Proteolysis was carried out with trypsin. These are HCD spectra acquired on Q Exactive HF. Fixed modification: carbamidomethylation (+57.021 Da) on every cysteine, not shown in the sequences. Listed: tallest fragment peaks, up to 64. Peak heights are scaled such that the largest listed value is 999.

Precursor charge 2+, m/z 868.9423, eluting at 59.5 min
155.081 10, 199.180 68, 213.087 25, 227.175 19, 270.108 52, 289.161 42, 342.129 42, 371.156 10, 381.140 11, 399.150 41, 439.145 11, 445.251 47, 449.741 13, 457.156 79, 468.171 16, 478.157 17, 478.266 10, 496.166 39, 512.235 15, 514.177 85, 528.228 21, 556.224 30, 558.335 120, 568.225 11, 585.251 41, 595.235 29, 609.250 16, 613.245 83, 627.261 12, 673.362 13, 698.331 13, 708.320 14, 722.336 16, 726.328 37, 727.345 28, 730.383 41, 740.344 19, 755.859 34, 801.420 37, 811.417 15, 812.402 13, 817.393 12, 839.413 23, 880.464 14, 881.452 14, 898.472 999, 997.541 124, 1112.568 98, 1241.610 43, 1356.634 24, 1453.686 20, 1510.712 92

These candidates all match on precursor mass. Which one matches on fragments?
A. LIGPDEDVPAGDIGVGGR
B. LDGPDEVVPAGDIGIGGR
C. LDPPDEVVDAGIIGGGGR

A fits best. The b and y ions that match come to 20 for A, 4 for B and 2 for C.

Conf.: secure
Marked peaks: 898.472 y10, 997.541 y11, 558.335 y6, 1112.568 y12, 1510.712 y16, 457.156 internal PDED, 199.180 a2, 270.108 internal GPD, 445.251 y5, 1241.610 y13, 342.129 internal PDE, 289.161 y3, 730.383 y8, 399.150 internal GPDE, 801.420 y9, 755.859 y16^2+, 556.224 internal PDEDV, 727.345 y15^2+, 213.087 internal PD, 1356.634 y14, 839.413 b8, 1453.686 y15, 227.175 b2, 740.344 b7, 722.336 b7-H2O, 811.417 a8, 881.452 y10-NH3, 880.464 y10-H2O, 673.362 y7, 449.741 y10^2+, 812.402 y17^2+, 155.081 internal GP, 478.266 b5-H2O